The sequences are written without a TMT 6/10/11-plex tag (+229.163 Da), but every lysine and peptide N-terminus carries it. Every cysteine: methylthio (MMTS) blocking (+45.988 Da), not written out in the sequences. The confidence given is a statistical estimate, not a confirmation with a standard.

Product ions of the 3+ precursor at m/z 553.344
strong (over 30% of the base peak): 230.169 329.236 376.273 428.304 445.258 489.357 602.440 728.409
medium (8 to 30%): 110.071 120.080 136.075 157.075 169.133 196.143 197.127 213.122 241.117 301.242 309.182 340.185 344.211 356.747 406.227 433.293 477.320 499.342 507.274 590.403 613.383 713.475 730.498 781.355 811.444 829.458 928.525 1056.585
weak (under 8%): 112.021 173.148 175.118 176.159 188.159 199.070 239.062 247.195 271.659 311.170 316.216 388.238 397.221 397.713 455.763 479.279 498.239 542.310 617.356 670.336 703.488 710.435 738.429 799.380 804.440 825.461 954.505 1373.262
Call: VVANDTVQILK (prob. 99%)
Modified residues: only the fixed ones; Calculated monoisotopic mass: 1657.0180 Da; Explained intensity: 60%; Cleavages seen: 10 of 10; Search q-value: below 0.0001; From protein: UDP-N-acetylglucosamine transferase subunit ALG13 (Alg13, Q5I0K7); Organism: Rattus norvegicus; Measured neutral mass: 1657.010 Da; Order not fixed by the main ion series: none
Ions assigned: 376.273 -> y1 +K; 489.357 -> y2 +L; 602.440 -> y3 +I; 730.498 -> y4 +Q; 329.236 -> b1 +V; 428.304 -> b2 +V; 499.342 -> b3 +A; 613.383 -> b4 +N; 728.409 -> b5 +D; 829.458 -> b6 +T; 928.525 -> b7 +V; 1056.585 -> b8 +Q; 713.475 -> y4-17; 811.444 -> b6-18; 301.242 -> a1; 230.169 -> tag ion

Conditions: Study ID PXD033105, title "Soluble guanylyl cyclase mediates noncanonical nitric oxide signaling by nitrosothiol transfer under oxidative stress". Organisms in this study: Mus musculus and Rattus norvegicus. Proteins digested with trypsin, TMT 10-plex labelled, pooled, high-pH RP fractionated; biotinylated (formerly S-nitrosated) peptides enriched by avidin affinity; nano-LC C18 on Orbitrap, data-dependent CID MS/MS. The digesting enzyme was trypsin. Mass spectrometer: Q Exactive HF.